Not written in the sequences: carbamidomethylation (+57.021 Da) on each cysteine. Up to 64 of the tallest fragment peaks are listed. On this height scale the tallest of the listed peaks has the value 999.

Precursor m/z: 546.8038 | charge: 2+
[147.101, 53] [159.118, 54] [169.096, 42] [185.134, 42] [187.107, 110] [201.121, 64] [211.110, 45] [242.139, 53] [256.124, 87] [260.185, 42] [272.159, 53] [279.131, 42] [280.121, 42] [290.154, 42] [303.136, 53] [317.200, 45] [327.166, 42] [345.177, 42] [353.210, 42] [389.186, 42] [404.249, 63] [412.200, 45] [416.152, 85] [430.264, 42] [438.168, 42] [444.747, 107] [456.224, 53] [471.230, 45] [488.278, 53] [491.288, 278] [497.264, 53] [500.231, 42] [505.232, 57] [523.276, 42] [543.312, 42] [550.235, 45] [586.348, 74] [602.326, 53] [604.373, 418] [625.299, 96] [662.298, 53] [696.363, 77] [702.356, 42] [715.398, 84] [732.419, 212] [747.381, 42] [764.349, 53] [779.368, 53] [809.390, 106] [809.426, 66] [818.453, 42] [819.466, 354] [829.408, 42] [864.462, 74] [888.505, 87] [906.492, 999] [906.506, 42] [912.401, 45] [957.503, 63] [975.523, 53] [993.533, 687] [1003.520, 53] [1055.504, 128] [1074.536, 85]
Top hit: VSSSQLSSGIK
Estimated probability: 0.99
Mods: none | Elemental formula: C45H81N13O18 | Calculated mass: 1091.5823 Da | Explained intensity: 60% | Cleavages seen: 7 of 10 | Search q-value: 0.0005 | Neutral mass: 1091.593 Da | Stretches of unproven order: S8-K11
Annotation: 169.096 = b2-H2O; 187.107 = b2; 256.124 = b3-H2O; 345.177 = internal-LSSG; 404.249 = y4; 444.747 = y9-H2O²⁺; 471.230 = b5-H2O; 491.288 = y5; 497.264 = y10²⁺; 586.348 = y6-H2O; 602.326 = b6; 604.373 = y6; 715.398 = y7-NH3; 732.419 = y7; 819.466 = y8; 906.492 = y9; 975.523 = y10-H2O; 993.533 = y10

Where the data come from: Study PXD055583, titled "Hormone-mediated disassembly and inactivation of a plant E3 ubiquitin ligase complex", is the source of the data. The sample was obtained from Arabidopsis thaliana. Protease for the digest: trypsin. Measured on TripleTOF 5600.